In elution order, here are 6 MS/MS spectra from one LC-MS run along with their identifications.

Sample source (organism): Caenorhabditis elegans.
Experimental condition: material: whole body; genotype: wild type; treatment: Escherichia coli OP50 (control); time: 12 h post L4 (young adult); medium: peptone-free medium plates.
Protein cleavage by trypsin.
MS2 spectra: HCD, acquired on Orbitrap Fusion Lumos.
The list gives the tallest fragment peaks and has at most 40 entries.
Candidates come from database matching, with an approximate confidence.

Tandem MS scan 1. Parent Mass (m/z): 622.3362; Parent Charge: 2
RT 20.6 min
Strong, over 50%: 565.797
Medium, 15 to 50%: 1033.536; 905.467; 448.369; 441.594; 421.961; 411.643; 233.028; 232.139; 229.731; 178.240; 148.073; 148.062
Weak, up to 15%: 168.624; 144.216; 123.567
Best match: IPQSQLHHAGR, 90%
Matched peaks: y10^2 (565.797), y9 (1033.536), y8 (905.467), y2 (232.139)

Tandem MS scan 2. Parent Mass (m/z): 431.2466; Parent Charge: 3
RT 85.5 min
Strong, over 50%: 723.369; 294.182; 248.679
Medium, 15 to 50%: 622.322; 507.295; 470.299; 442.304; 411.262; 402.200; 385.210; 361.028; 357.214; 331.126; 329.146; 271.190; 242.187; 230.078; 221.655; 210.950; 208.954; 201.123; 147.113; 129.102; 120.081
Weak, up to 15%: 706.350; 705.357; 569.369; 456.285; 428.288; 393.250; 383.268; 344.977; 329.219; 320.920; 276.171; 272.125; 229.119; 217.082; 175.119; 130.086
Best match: LKDIVTDNVFK, 99%
Matched peaks: y6 (723.369), y2 (294.182), y5 (622.322), b3 (357.214), b4 (470.299), internal TDN (331.126), y1-H2O (129.102), y4 (507.295), internal VT (201.123), y1 (147.113), a4 (442.304), internal DN (230.078), internal DNV (329.146), immonium F (120.081), b2 (242.187), internal KDIV (456.285), y3 (393.250), internal TD (217.082), internal DI (229.119), y1-NH3 (130.086), y2-H2O (276.171), b5 (569.369), y6-H2O (705.357), a3 (329.219)

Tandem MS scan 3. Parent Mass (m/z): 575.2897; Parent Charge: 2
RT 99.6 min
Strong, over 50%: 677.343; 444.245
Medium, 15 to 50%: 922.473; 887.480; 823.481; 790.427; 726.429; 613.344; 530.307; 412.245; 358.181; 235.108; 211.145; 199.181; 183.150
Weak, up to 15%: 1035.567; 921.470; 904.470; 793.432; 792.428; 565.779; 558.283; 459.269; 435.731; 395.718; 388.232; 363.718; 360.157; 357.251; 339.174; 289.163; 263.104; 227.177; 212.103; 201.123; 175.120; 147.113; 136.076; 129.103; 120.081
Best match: DFPLM(ox)AAVNR, 99%
Matched peaks: y8^2 (444.245), y6 (677.343), a2 (235.108), y5 (530.307), y8-CH4SO (823.481), y8 (887.480), internal PL-CO (183.150), y6-CH4SO (613.344), y7 (790.427), internal PL (211.145), y8-CH4SO^2 (412.245), internal PLM(ox) (358.181), y7-CH4SO (726.429), y4 (459.269), y7^2 (395.718), b2 (263.104), b3 (360.157), y1 (175.120), y3 (388.232), y2 (289.163), y6^2 (339.174), y7-CH4SO^2 (363.718), immonium F (120.081), y8-NH3^2 (435.731)

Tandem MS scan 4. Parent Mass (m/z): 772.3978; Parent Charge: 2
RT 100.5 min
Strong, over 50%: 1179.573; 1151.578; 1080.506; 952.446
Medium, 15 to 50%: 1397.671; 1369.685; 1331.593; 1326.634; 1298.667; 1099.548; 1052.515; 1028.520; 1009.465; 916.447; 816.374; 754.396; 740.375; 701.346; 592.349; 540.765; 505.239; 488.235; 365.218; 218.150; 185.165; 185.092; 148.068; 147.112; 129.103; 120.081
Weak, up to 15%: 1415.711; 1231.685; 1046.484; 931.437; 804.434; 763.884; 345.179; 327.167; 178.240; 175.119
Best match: RTSFFTPDGAVFAK, 99%
Matched peaks: b10 (1080.506), b11 (1179.573), a11 (1151.578), b8 (952.446), y3 (365.218), b12 (1326.634), y2 (218.150), b6 (740.375), y1 (147.112), b9 (1009.465), y1-H2O (129.103), y13-H2O (1369.685), immonium F (120.081), b9^2 (505.239), b10^2 (540.765), y6 (592.349), b13 (1397.671), a10 (1052.515), parent-NH3^2 (763.884), y7-H2O^2 (345.179), y8 (804.434)

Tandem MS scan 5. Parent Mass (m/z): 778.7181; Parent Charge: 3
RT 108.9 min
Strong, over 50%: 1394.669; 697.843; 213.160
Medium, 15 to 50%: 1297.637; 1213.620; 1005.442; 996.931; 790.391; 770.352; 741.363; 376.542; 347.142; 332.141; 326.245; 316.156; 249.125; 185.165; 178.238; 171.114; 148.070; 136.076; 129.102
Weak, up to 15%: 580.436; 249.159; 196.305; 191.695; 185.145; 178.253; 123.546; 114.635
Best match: LVLYSNYSPPC(cam)IHAVDDAATK, 90%
Matched peaks: y13^2 (697.843), b2 (213.160), y13 (1394.669), a2 (185.165), y14^2 (741.363), y1-H2O (129.102), immonium Y (136.076), y12 (1297.637), y8 (790.391), b3 (326.245), internal AV (171.114)

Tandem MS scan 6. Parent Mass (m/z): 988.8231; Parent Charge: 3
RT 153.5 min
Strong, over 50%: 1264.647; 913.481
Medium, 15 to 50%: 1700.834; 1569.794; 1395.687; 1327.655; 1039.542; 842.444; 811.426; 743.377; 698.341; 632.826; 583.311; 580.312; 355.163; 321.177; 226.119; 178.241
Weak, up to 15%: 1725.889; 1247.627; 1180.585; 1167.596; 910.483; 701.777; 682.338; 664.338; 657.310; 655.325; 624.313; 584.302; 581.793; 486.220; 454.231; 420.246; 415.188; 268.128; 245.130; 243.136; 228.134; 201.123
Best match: DITLHYVAPSTELEMPQEVLDYVSSK, 99%
Matched peaks: y11 (1264.647), b8 (913.481), b7 (842.444), b12 (1327.655), y11^2 (632.826), y6 (698.341), b6 (743.377), y3 (321.177), internal PQE (355.163), y9 (1039.542), y7 (811.426), b14 (1569.794), b5 (580.312), internal PQ (226.119), y5 (583.311), y12 (1395.687), b15 (1700.834), internal PQEV (454.231), b12^2 (664.338), y8 (910.483), internal EL (243.136), internal PSTELE (657.310), b12-H2O^2 (655.325), y4 (420.246), y11-NH3^2 (624.313), y10 (1167.596), y11-NH3 (1247.627), a2 (201.123), y10^2 (584.302)